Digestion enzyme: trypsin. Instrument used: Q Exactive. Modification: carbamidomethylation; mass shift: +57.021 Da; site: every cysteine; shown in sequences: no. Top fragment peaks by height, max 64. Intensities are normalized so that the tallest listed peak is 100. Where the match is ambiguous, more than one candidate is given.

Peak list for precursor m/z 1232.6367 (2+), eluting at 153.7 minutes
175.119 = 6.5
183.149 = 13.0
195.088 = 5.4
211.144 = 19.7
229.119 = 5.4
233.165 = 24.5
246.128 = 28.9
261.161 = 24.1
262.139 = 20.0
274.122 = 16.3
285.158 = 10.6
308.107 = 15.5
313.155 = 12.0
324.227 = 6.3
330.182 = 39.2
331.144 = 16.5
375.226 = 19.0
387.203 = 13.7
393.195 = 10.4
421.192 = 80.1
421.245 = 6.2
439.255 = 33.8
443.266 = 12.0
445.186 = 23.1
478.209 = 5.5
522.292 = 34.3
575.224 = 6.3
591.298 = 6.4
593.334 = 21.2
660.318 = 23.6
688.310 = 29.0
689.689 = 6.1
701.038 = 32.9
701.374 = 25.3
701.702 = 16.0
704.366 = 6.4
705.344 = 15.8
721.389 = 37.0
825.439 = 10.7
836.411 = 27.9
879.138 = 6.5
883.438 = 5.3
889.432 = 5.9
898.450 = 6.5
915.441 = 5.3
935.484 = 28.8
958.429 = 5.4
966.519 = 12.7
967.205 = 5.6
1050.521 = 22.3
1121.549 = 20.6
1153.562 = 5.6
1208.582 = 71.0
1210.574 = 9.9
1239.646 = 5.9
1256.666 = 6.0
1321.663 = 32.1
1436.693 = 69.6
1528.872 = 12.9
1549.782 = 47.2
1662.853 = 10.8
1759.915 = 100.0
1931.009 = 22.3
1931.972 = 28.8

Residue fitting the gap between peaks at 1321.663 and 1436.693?
With a residue mass of 115.027, aspartate (D) matches the gap of 115.030.

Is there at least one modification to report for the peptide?
None to report.

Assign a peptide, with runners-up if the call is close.
LFCIGNPLLDISADVDQAFLDK (prob. 99%)

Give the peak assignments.
183.149 [int. PL-CO], 211.144 [int. PL], 229.119 [int. LD], 233.165 [a2], 246.128 [int. CI-CO], 261.161 [b2], 262.139 [y2], 274.122 [int. CI], 285.158 [int. IGN], 308.107 [int. FC], 324.227 [int. PLL], 331.144 [int. CIG], 375.226 [y3], 393.195 [a3], 421.192 [b3], 439.255 [int. PLLD], 445.186 [int. CIGN], 522.292 [y4], 591.298 [b5], 593.334 [y5], 688.310 [b6-NH3], 704.366 [y6-NH3], 705.344 [b6], 721.389 [y6], 836.411 [y7], 898.450 [b8-NH3], 935.484 [y8], 1050.521 [y9], 1121.549 [y10], 1208.582 [y11], 1239.646 [b11-NH3], 1256.666 [b11], 1321.663 [y12], 1436.693 [y13], 1549.782 [y14], 1662.853 [y15], 1759.915 [y16], 1931.009 [y18]